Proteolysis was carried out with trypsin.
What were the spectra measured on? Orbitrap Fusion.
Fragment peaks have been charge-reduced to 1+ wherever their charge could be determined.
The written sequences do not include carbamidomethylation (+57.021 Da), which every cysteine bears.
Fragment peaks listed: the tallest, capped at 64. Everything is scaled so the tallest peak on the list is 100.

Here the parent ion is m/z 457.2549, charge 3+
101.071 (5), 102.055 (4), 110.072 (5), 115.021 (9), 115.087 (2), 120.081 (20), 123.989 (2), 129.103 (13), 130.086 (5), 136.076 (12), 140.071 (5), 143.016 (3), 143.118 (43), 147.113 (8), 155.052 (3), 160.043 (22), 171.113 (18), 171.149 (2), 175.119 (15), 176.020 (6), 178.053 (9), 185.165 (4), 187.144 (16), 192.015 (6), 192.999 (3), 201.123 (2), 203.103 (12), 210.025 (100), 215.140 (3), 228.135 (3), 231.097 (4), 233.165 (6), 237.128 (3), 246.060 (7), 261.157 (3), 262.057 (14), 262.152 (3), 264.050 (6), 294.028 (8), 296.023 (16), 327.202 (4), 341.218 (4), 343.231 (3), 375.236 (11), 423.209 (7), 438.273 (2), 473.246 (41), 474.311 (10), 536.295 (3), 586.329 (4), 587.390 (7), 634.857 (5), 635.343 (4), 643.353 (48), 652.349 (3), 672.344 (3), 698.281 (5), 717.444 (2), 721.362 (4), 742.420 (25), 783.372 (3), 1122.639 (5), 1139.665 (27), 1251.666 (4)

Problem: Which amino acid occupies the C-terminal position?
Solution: Residue: arginine (R).

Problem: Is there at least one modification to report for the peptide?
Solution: No, there is none to report.

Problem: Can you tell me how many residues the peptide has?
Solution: Residue count: 12.

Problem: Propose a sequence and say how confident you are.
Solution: TENRGPQLVLSR
Certainty: 0.99

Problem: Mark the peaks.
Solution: 101.071 (immonium Q), 102.055 (immonium E), 175.119 (y1), 203.103 (a2), 231.097 (b2), 262.152 (y2), 375.236 (y3), 587.390 (y5), 634.857 (y11^2), 783.372 (b7), 1122.639 (y10-17), 1139.665 (y10)

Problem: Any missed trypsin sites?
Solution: 1, on the C-terminal side of R4.

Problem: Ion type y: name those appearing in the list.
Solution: y1, y2, y3, y5, y10 and y11.